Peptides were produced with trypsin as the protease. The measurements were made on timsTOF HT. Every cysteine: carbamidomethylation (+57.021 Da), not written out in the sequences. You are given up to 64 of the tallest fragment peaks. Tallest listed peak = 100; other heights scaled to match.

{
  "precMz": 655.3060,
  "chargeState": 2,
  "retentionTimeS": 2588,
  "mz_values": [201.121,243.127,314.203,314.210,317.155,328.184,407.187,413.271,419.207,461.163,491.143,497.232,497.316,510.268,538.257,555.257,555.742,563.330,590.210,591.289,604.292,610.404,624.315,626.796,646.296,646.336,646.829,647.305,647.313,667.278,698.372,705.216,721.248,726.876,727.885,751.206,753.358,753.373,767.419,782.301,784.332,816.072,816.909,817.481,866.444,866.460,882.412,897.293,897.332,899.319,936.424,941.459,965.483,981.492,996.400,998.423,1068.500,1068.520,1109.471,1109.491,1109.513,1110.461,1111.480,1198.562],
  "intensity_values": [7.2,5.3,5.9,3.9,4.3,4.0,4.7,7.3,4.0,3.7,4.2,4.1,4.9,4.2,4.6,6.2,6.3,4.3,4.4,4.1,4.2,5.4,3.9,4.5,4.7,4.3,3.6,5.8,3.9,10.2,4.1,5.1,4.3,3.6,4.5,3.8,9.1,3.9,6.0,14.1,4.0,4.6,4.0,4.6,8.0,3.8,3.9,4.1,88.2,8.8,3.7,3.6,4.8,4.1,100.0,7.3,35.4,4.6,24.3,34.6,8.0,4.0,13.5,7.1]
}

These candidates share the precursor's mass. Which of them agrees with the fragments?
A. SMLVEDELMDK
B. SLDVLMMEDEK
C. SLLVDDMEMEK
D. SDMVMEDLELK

Chosen: C (SLLVDDMEMEK). Matched b and y ions: 0 for A, 3 for B, 8 for C and 0 for D.

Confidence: 99%
Fragment annotation: 201.121 = b2; 314.210 = b3; 328.184 = internal LVD; 413.271 = b4; 491.143 = internal DDME; 646.296 = precursor-H2O 2+; 667.278 = y5; 782.301 = y6; 897.332 = y7; 996.400 = y8; 1109.491 = y9